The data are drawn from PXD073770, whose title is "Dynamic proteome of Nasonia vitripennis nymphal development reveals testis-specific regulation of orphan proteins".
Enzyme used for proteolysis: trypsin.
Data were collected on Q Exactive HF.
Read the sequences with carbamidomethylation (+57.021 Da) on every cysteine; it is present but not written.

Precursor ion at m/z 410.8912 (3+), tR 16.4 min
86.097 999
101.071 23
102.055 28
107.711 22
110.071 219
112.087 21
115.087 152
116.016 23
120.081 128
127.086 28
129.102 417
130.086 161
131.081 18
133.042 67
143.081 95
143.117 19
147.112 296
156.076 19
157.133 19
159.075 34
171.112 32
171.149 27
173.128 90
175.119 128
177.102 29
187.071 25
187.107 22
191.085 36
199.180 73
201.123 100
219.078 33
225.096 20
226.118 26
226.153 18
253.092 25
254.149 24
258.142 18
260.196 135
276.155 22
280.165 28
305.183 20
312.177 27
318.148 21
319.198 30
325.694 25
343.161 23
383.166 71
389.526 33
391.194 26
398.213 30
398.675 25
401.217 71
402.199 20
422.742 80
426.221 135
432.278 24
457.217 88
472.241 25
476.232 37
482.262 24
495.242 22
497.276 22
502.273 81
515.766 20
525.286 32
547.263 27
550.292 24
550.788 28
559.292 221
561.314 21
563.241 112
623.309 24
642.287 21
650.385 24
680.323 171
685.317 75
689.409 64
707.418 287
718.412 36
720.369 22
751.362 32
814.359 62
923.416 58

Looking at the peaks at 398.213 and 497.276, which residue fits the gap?
Between the peaks lies a gap of 99.063, matching valine (V), for which the residue mass is 99.068.

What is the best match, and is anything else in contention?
{"ISADHPLVGGHK": "99%"}

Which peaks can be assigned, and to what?
y1 147.112 | y4 398.213 | y5 497.276 | y7 707.418 | y8^2 422.742 | y11^2 559.292 | b2 201.123 | y1-H2O 129.102 | y1-NH3 130.086 | b3-H2O 254.149 | a2 173.128 | internal-SA-CO 131.081 | internal-SA 159.075 | internal-AD 187.071 | internal-DH-CO 225.096 | internal-DH 253.092 | internal-PLVGGH 561.314 | immonium L/I 86.097 | immonium H 110.071
Likely co-fragmented peptide: M(+15.99)AVVECVNHR, charge 3, m/z 410.86; its peaks: y1 175.119 | b2 219.078 | y2 312.177 | b3 318.148 | y3 426.221 | y4 525.286 | y5 685.317 | y6 814.359